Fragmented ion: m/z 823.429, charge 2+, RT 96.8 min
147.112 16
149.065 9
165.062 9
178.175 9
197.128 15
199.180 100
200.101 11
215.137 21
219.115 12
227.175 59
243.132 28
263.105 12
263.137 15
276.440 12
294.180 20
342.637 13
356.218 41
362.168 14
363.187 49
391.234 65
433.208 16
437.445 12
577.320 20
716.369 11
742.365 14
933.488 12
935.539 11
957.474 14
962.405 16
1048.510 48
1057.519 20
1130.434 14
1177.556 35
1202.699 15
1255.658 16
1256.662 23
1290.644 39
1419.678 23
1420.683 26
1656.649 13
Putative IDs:
* ILELEDDIQTISEK 0.99
Mods: none
Chemical formula: C71H120N16O28
Monoisotopic mass: 1644.8458 Da
Matched intensity: 57%
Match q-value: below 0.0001
Assigned peaks:
147.112 y(1)
197.128 int TI-18
199.180 a(2)
215.137 int TI
227.175 b(2)
243.132 int LE
356.218 b(3)
363.187 y(3)
577.320 y(5)
933.488 y(8)
1048.510 y(9)
1177.556 y(10)
1290.644 y(11)
1419.678 y(12)
1420.683 y(12) isotope

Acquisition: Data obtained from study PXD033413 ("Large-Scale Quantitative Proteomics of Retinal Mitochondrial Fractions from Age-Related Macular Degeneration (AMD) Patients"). Sample: Homo sapiens. Conditions of this sample: material: retinal pigment epithelium, organelle-enriched fraction; clinical group: no AMD (Minnesota Grading System stage 1). Cleavage enzyme: trypsin. The measurements were made on Orbitrap Fusion Lumos.